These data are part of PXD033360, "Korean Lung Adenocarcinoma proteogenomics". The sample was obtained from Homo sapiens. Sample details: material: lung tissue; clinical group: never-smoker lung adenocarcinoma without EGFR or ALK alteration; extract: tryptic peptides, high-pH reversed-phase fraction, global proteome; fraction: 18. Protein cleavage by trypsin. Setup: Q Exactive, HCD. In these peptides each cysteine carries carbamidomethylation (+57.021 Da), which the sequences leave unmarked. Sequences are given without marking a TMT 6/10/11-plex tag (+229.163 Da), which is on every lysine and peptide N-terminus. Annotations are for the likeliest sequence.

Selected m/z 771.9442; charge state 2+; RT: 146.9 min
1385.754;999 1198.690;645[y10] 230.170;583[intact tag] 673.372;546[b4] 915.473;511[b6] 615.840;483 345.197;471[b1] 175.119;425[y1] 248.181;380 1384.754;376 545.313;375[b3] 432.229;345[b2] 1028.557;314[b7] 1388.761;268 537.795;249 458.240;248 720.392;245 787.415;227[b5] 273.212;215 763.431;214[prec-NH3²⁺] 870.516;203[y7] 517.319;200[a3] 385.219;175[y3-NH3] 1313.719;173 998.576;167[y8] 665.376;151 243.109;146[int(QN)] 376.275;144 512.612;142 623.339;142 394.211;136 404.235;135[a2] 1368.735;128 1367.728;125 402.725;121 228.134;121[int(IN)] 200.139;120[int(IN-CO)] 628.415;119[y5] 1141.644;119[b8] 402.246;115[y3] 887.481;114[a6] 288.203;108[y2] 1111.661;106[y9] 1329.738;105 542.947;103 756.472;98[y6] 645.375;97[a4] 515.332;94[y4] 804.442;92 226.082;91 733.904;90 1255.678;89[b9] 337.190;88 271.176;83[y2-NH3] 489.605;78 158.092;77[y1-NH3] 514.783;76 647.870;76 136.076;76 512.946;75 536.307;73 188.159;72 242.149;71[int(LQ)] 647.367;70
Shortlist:
1. DSLQNQLINIR, 0.99
PTMs: only the fixed ones | Molecular formula: C63[13C]4H116N19[15N]O21 | Calculated monoisotopic mass: 1541.8728 Da | Error: +0.6 ppm | Explained intensity: 55% | Bonds covered: 10 of 10 | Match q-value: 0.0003